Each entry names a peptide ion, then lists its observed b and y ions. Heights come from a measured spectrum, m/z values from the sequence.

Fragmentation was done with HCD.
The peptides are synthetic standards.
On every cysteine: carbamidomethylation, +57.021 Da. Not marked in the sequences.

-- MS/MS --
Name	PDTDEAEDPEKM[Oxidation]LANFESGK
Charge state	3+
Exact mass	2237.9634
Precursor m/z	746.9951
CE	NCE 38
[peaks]
147.113 = 41 y1+ | 204.134 = 48 y2+ | 213.087 = 100 b2+ | 291.166 = 91 y3+ | 314.135 = 27 b3+ | 420.209 = 24 y4+ |
429.162 = 48 b4+ | 558.204 = 18 b5+ | 567.277 = 28 y5+ | 570.790 = 4 y10++ | 629.241 = 12 b6+ | 635.311 = 4 y11++ |
681.320 = 32 y6+ | 683.837 = 6 y12++ | 752.357 = 44 y7+ | 758.284 = 13 b7+ | 865.441 = 26 y8+ | 873.311 = 25 b8+ |
1012.477 = 15 y9+ | 1366.667 = 3 y12+

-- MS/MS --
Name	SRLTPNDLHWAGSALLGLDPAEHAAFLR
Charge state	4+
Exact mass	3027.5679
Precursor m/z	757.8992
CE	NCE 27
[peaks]
175.119 = 14 y1+ | 457.746 = 5 y8++ | 506.272 = 100 y9++ | 508.284 = 7 y14+++ | 517.773 = 37 b9++ | 563.786 = 14 y10++ |
577.346 = 8 y5+ | 610.812 = 21 b10++ | 646.331 = 34 b11++ | 648.838 = 10 y12++ | 674.841 = 10 b12++ | 705.380 = 21 y13++ |
711.373 = 18 y20+++ | 714.405 = 20 y6+ | 718.357 = 10 b13++ | 749.067 = 21 y21+++ | 753.876 = 65 b14++ | 784.395 = 35 b7+ |
810.418 = 41 b15++ | 843.447 = 16 y7+ | 866.960 = 19 b16++ | 869.468 = 31 y17++ | 895.471 = 31 b17++ | 897.479 = 28 b8+ |
904.986 = 34 y18++ | 998.026 = 22 y19++ | 1009.526 = 43 b19++ | 1011.537 = 25 y9+

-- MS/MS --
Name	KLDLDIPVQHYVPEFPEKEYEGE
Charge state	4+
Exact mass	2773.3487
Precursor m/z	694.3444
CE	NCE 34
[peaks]
148.060 = 68 y1+ | 205.082 = 66 y2+ | 242.186 = 8 b2+ | 334.124 = 2 y3+ | 357.213 = 9 b3+ | 398.234 = 2 b7++ |
470.297 = 6 b4+ | 490.714 = 100 y8++ | 497.188 = 2 y4+ | 511.798 = 2 b9++ | 564.248 = 6 y9++ | 580.327 = 59 b10++ |
585.324 = 21 b5+ | 661.859 = 72 b11++ | 698.408 = 36 b6+ | 711.393 = 92 b12++ | 754.325 = 16 y6+ | 759.919 = 3 b13++ |
760.063 = 3 b19+++ | 814.418 = 4 b20+++ | 824.441 = 40 b14++ | 857.432 = 2 b21+++ | 883.368 = 13 y7+ | 894.529 = 5 b8+ |
897.975 = 10 b15++ | 980.421 = 40 y8+ | 1011.023 = 3 b17++ | 1022.588 = 17 b9+ | 1159.647 = 3 b10+ | 1322.710 = 2 b11+ |
1421.779 = 6 b12+

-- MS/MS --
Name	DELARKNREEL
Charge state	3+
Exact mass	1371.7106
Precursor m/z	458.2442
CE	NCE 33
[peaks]
132.102 = 7 y1+ | 245.077 = 16 b2+ | 358.161 = 1 b3+ | 472.767 = 3 y7++ | 492.273 = 1 b8++ | 508.286 = 53 y8++ |
546.288 = 1 y4+ | 564.828 = 100 y9++ | 621.315 = 3 b10++ | 629.349 = 10 y10++ | 660.331 = 2 y5+ | 788.426 = 1 y6+

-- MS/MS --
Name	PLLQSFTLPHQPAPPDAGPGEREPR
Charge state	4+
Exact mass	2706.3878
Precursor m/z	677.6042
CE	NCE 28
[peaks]
175.119 = 10 y1+ | 211.144 = 44 b2+ | 272.172 = 31 y2+ | 279.161 = 3 y4++ | 324.228 = 13 b3+ | 426.546 = 8 y12+++ |
449.230 = 2 y8++ | 452.287 = 9 b4+ | 484.749 = 40 y9++ | 557.315 = 2 y4+ | 567.819 = 14 b10++ | 570.948 = 2 y16+++ |
590.789 = 4 y11++ | 603.299 = 13 y17+++ | 631.848 = 20 b11++ | 639.315 = 27 y12++ | 674.834 = 4 y13++ | 715.893 = 4 b13++ |
723.360 = 100 y14++ | 743.379 = 2 y6+ | 752.710 = 17 y21+++ | 795.396 = 11 y22+++ | 833.091 = 11 y23+++ | 840.432 = 6 y7+ |
855.919 = 5 y16++ | 870.786 = 3 y24+++ | 900.519 = 4 b8+ | 904.445 = 27 y17++ | 960.987 = 3 y18++ | 968.491 = 5 y9+ |
1128.561 = 8 y21++

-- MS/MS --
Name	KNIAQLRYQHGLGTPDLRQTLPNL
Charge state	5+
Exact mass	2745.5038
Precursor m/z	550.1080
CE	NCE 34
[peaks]
132.102 = 100 y1+ | 246.145 = 8 y2+ | 343.198 = 17 y3+ | 418.235 = 32 b10+++ | 427.266 = 1 b4+ | 437.242 = 19 b11+++ |
474.937 = 7 b12+++ | 493.944 = 12 b13+++ | 527.627 = 6 b14+++ | 557.329 = 2 y5+ | 558.320 = 9 b9++ | 587.320 = 2 y16+++ |
598.320 = 5 b16+++ | 626.849 = 9 b10++ | 655.360 = 13 b11++ | 688.048 = 4 b18+++ | 711.902 = 5 b12++ | 730.735 = 2 b19+++ |
731.403 = 3 y19+++ | 740.413 = 6 b13++ | 764.417 = 15 b20+++ | 790.936 = 5 b14++ | 802.112 = 4 b21+++ | 872.477 = 4 b23+++ |
896.976 = 6 b16++